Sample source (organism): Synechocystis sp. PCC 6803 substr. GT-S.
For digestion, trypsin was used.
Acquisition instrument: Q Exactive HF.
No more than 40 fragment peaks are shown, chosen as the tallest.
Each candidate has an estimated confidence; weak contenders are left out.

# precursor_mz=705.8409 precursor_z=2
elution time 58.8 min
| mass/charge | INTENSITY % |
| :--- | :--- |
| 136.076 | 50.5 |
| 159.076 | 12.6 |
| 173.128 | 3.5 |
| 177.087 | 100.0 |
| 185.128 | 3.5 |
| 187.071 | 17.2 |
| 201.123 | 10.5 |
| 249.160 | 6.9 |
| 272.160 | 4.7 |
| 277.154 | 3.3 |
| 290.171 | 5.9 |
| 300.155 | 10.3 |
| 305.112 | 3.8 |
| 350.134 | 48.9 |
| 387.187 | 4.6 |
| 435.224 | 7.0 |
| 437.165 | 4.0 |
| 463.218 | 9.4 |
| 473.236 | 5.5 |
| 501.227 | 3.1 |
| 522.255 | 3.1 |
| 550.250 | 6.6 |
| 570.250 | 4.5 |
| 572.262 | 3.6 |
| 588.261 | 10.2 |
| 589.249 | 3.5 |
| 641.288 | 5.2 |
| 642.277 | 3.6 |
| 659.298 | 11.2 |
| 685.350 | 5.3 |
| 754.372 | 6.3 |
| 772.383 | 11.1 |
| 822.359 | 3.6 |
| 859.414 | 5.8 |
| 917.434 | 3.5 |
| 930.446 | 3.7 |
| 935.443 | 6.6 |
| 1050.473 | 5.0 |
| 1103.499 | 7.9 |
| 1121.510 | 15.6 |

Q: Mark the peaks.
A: 136.076: imm(Y); 159.076: a(2); 173.128: internal LS-CO; 177.087: y(2); 185.128: internal AL; 187.071: b(2); 201.123: internal LS; 249.160: internal YL-CO; 272.160: y(3)-H2O; 277.154: internal YL; 290.171: y(3); 300.155: internal LDA; 350.134: b(3); 387.187: internal DALS; 435.224: a(4); 463.218: b(4); 522.255: a(5); 550.250: b(5); 822.359: b(8); 917.434: b(9)-H2O; 930.446: y(10)-H2O; 935.443: b(9); 1050.473: b(10); 1103.499: b(11)-H2O; 1121.510: b(11)

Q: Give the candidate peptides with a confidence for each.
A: GEYLSGSQLDALSA (99%)

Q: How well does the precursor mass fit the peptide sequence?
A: Calc. m/z 705.8410, error -0.1 ppm.

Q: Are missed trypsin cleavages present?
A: Count: 0.

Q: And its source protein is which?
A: C-phycocyanin beta subunit (cpcB, Q54714), residues 16 to 29.